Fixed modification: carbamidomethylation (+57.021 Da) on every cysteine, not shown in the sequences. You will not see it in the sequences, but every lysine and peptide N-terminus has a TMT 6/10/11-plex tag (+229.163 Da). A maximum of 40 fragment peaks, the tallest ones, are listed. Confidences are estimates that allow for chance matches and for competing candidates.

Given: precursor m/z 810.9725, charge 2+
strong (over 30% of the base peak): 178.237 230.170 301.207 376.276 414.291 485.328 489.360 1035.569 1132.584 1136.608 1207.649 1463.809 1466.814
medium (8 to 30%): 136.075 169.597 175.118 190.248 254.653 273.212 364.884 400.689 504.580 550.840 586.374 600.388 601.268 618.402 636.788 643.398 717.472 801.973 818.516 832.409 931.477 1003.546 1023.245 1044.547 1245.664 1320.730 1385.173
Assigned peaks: y1+ +K = 376.276, y2+ +I = 489.360, y3+ +E = 618.402, y4+ +V = 717.472, y5+ +T = 818.516, y7+ +GC = 1035.569, y8+ +T = 1136.608, y9+ +A = 1207.649, y10+ +L = 1320.730, b1+ +A = 301.207, b2+ +L = 414.291, b3+ +A = 485.328, b4+ +T = 586.374, b5+ +G = 643.398, b8+ +CTV = 1003.546, b9+ +E = 1132.584, b10+ +I = 1245.664, y3-H2O+ = 600.388, a1+ = 273.212, prec-H2O++ = 801.973, intact tag = 230.170
First choice: ALATGCTVEIK, very strong, 99%
Molecular formula: C65[13C]8H127N15[15N]2O21S; Precursor error: -1.1 ppm; Intensity explained: 65%; Bonds covered: 10 of 10; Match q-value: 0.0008; Protein match: Xaa-Arg dipeptidase (PM20D2, A0ABI7XM68); Protein positions: 295-305; Observed mass: 1619.930 Da; Cleavage: one end was not made by the enzyme; Order taken from the database: none

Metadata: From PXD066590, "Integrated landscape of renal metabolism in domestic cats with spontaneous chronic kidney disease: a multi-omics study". Species sampled: Felis catus. Sample conditions: material: kidney medulla. The protein sample was treated with trypsin for digestion. Tandem mass spectra were obtained on Orbitrap Fusion Lumos.